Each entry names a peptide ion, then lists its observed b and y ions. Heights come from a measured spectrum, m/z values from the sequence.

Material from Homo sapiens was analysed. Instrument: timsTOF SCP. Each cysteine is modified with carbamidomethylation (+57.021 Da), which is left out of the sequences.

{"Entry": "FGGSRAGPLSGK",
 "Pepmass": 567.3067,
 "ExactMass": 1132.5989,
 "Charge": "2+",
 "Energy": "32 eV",
 "ms2": [[204.134, 999, "y2"], [262.119, 538, "b3"], [291.166, 368, "y3"], [501.303, 315, "y5"], [505.252, 497, "b5"], [558.325, 205, "y6"], [576.289, 333, "b6"], [629.362, 310, "y7"], [633.310, 602, "b7"], [730.363, 251, "b8"], [843.447, 724, "b9"], [872.495, 350, "y9"], [929.516, 730, "y10"], [930.479, 432, "b10"], [986.538, 467, "y11"], [987.501, 187, "b11"]]}

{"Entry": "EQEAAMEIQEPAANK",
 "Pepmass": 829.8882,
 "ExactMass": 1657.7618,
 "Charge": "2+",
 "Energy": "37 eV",
 "ms2": [[261.156, 630, "y2"], [332.193, 768, "y3"], [387.151, 653, "b3"], [403.230, 553, "y4"], [458.188, 707, "b4"], [500.283, 999, "y5"], [529.225, 653, "b5"], [629.325, 553, "y6"], [660.266, 192, "b6"], [757.384, 707, "y7"], [789.308, 553, "b7"], [870.468, 622, "y8"], [902.392, 453, "b8"], [999.511, 338, "y9"], [1030.451, 300, "b9"], [1130.551, 230, "y10"], [1201.588, 407, "y11"], [1398.621, 507, "b13"]]}

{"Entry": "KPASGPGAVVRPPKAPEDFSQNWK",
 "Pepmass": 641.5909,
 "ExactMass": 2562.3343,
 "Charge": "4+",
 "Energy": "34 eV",
 "ms2": [[298.164, 630, "b7(2+)"], [333.192, 782, "y2"], [383.216, 554, "b9(2+)"], [432.751, 815, "b10(2+)"], [441.246, 700, "b5"], [447.235, 458, "y3"], [510.801, 744, "b11(2+)"], [538.298, 401, "b6"], [559.327, 503, "b12(2+)"], [575.294, 191, "y4"], [575.762, 623, "y9(2+)"], [595.320, 999, "b7"], [607.854, 668, "b13(2+)"], [611.280, 592, "y10(2+)"], [662.326, 643, "y5"], [666.357, 458, "b8"], [671.901, 675, "b14(2+)"], [675.328, 375, "y11(2+)"], [707.420, 496, "b15(2+)"], [723.854, 623, "y12(2+)"], [765.425, 305, "b9"], [772.381, 522, "y13(2+)"], [809.394, 643, "y6"], [820.468, 57, "b17(2+)"], [850.431, 414, "y14(2+)"], [877.981, 445, "b18(2+)"], [899.965, 216, "y15(2+)"], [924.421, 318, "y7"], [949.500, 426, "y16(2+)"], [985.018, 636, "y17(2+)"], [1013.529, 286, "y18(2+)"], [1053.464, 305, "y8"], [1062.055, 929, "y19(2+)"], [1090.566, 458, "y20(2+)"], [1117.648, 452, "b12"], [1134.082, 694, "y21(2+)"], [1150.516, 204, "y9"], [1221.553, 318, "y10"]]}